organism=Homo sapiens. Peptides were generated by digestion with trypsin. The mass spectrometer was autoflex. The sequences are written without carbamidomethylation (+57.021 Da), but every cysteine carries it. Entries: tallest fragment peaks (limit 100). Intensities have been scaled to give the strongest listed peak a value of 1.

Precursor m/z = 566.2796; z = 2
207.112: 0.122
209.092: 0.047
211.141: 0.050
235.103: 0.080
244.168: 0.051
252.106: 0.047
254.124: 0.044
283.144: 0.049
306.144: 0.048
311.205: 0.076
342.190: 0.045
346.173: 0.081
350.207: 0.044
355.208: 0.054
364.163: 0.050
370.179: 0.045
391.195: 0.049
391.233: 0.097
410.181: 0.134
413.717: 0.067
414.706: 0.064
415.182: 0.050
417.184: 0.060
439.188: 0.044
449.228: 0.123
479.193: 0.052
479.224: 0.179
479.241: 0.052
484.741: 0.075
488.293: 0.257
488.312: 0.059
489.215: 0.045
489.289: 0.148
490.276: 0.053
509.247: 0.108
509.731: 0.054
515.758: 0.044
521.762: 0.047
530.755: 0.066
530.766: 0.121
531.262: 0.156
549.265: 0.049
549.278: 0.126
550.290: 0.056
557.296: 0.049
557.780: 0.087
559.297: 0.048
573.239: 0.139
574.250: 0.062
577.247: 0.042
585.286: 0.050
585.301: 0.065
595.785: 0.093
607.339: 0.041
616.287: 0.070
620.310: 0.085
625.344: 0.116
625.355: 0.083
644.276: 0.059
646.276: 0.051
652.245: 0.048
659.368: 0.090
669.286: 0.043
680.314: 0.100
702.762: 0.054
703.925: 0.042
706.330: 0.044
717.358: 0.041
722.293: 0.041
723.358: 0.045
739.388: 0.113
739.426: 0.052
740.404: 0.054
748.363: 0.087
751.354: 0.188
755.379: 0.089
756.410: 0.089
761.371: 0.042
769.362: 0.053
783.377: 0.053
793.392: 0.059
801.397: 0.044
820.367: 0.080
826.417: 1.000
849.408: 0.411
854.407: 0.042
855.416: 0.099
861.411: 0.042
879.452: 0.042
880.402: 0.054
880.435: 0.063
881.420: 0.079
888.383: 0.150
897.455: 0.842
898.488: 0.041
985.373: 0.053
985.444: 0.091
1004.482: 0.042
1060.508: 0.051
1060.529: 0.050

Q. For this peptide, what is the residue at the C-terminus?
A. Residue: lysine (K).

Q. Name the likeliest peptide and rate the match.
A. AYASNHPIMK, 0.99

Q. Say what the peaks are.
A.
a2	207.112
b2	235.103
b3	306.144
y3	391.233
y7++	413.717
y8++	449.228
int HPIM	479.241
y4	488.293
b5-H2O	489.215
y9-H2O++	521.762
y9++	530.766
prec-NH3++	557.780
y5	625.344
b6	644.276
y6	739.388
y7	826.417
b8	854.407
y8-H2O	879.452
y8-NH3	880.435
y8	897.455
b9	985.444
y9	1060.529

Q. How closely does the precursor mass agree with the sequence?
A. Computed m/z 566.2844, giving -8.5 ppm error.